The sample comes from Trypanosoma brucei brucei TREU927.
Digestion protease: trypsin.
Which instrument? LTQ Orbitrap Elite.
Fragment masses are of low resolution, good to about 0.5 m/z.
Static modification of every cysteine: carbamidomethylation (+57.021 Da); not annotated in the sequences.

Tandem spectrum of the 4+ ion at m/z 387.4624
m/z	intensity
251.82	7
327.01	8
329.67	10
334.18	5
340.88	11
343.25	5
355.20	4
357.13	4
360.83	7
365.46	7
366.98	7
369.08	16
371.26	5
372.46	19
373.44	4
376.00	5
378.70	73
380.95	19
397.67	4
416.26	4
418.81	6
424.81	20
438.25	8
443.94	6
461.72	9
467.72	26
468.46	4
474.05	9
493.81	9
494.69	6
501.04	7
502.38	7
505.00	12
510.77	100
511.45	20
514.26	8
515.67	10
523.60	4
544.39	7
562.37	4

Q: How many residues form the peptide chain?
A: 13 residues in total.

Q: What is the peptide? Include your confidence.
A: QFLATHLPHFHAK (near certain)

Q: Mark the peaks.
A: 329.67: y8+++, 340.88: b6-H2O++, 355.20: y3, 369.08: y6++, 493.81: y8++, 502.38: y4

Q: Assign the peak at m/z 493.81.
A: The peak at m/z 493.81 comes from y8++, that is, the last 8 residues (HLPHFHAK), charge 2+.

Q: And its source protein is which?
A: Large ribosomal subunit protein mL43 (Tb04.3I12.430, Q583E5), residues 27 to 39.